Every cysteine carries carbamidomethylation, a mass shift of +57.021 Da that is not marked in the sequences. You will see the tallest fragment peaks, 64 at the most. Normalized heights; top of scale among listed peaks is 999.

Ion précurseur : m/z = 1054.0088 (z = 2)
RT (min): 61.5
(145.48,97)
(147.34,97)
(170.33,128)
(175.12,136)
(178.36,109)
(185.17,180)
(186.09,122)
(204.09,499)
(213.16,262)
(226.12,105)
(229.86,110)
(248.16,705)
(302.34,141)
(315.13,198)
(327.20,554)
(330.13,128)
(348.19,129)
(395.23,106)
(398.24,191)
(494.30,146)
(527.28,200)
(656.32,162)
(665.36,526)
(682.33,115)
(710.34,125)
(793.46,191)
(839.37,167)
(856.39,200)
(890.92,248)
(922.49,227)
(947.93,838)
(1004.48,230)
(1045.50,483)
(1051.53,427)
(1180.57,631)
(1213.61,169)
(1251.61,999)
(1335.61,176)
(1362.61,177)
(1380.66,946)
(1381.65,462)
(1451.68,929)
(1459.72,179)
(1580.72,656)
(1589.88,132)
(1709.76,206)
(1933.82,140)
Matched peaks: y11 = 1251.61 | y12 = 1380.66 | y13 = 1451.68 | y17 2+ = 947.93 | y2 = 248.16 | y14 = 1580.72 | y10 = 1180.57 | b3 = 327.20 | y6 = 665.36 | parent-NH3 2+ = 1045.50 | y9 = 1051.53 | b2 = 213.16 | y16 2+ = 890.92 | y18 2+ = 1004.48 | y8 = 922.49 | y15 = 1709.76 | b8 = 856.39 | b5 = 527.28 | int. NAE = 315.13 | b4 = 398.24 | y7 = 793.46 | a2 = 185.17 | b8-NH3 = 839.37 | b6 = 656.32 | y4 = 494.30 | int. FVT = 348.19 | int. AEE = 330.13 | b7-NH3 = 710.34 | int. NA = 186.09 | y12-NH3 2+ = 682.33
Best match: VLNAEEAEAEEEKGNFVTK (99%)
Modified residues: none; Elemental formula: C90H143N23O35; Monoisotopic mass: 2106.0117 Da; Explained intensity: 79%; Bond coverage: 15 of 18; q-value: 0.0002

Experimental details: Peptides were generated by digestion with trypsin.